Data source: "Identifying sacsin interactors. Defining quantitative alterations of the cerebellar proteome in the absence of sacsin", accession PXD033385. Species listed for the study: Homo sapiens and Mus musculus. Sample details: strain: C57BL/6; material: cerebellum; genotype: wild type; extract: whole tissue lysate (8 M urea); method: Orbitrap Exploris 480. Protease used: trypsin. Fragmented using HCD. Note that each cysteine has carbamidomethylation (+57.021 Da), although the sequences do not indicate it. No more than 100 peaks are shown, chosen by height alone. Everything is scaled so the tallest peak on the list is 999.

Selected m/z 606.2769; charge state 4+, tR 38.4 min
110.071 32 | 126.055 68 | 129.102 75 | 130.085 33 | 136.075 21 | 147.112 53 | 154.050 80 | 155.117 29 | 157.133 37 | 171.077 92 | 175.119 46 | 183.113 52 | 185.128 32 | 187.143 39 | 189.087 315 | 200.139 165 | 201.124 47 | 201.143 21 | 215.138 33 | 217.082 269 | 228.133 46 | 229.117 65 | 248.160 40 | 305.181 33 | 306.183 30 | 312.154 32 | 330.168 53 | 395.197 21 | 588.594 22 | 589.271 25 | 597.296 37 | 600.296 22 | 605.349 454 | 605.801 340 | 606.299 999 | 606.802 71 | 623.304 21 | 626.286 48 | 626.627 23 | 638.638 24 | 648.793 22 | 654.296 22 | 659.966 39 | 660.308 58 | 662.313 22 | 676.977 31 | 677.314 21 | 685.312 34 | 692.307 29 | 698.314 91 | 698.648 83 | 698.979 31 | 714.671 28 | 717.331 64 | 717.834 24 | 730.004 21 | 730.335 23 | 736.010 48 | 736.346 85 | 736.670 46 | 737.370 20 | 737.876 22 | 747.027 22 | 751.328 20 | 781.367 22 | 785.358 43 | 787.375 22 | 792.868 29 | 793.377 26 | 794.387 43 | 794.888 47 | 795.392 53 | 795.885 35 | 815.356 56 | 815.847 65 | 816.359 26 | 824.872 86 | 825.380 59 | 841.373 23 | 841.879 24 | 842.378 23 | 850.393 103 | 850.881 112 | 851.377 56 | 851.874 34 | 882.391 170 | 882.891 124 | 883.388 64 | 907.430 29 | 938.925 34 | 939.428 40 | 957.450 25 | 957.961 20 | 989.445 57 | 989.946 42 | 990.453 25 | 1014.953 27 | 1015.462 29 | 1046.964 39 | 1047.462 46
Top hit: SELDTIDSQHRMQEDIEM[Oxidation]TK (0.95)
Formula: C97H160N28O40S2 | Calculated monoisotopic mass: 2421.0788 Da | Matched intensity: 36% | Cleavages seen: 12 of 19 | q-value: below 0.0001 | Measured neutral mass: 2421.078 Da | Order not fixed by the main ion series: S1-E2, R11-E17
Ion assignments:
- 147.11: y1 +K
- 248.16: y2 +T
- 395.20: y3 +M[Oxidation]
- 648.79: y10^2
- 717.33: y11^2 +H
- 781.37: y12^2 +Q
- 824.87: y13^2 +S
- 882.39: y14^2 +D
- 588.59: y14^3
- 938.93: y15^2 +I
- 626.29: y15^3
- 659.97: y16^3 +T
- 1046.96: y17^2 +D
- 698.31: y17^3
- 736.01: y18^3 +L
- 217.08: b2 +SE
- 330.17: b3 +L
- 989.45: b9
- 129.10: y1-H2O
- 130.09: y1-NH3
- 850.39: y14-CH4SO^2
- 312.15: b3-H2O
- 189.09: a2
- 110.07: immonium H
- 626.63: y15^3 13C
- 698.65: y17^3 13C
- 698.98: y17^3 13C2
- 717.83: y11^2 13C
- 736.35: y18^3 13C
- 825.38: y13^2 13C
- 882.89: y14^2 13C
- 883.39: y14^2 13C2
- 939.43: y15^2 13C
- 990.45: b9 13C
- 1047.46: y17^2 13C